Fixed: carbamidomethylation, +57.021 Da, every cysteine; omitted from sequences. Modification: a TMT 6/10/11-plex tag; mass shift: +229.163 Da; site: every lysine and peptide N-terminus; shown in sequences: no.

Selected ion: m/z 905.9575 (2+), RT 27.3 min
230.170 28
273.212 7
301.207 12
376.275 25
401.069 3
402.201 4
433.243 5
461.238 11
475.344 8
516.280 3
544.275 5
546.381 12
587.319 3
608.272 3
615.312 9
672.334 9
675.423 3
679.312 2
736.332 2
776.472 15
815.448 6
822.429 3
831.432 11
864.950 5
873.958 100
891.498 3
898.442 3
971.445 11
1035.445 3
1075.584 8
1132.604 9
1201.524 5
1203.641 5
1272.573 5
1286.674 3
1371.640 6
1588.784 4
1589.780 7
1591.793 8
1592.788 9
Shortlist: {"ACM[Oxidation]AGPSDTEAVK": "99%"}
Modifications: oxidation on M3; Elemental formula: C69[13C]8H129N17[15N]2O26S2; Theoretical neutral mass: 1809.9007 Da; Measured neutral mass: 1809.900 Da
Peak assignments: y1 = 376.275; y2 = 475.344; y3 = 546.381; y4 = 675.423; y5 = 776.472; y6 = 891.498; y8 = 1075.584; y9 = 1132.604; y10 = 1203.641; b1 = 301.207; b2 = 461.238; b3 = 608.272; b4 = 679.312; b5 = 736.332; b8 = 1035.445; y11-64 = 1286.674; b3-64 = 544.275; b4-64 = 615.312; b5-64 = 672.334; b8-64 = 971.445; b11-64 = 1272.573; b12-64 = 1371.640; a1 = 273.212; a2 = 433.243; precursor-64^2 = 873.958; whole tag = 230.170

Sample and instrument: The origin of the sample is Rattus norvegicus. Proteins were cut into peptides with trypsin. Acquisition: HCD on Q Exactive.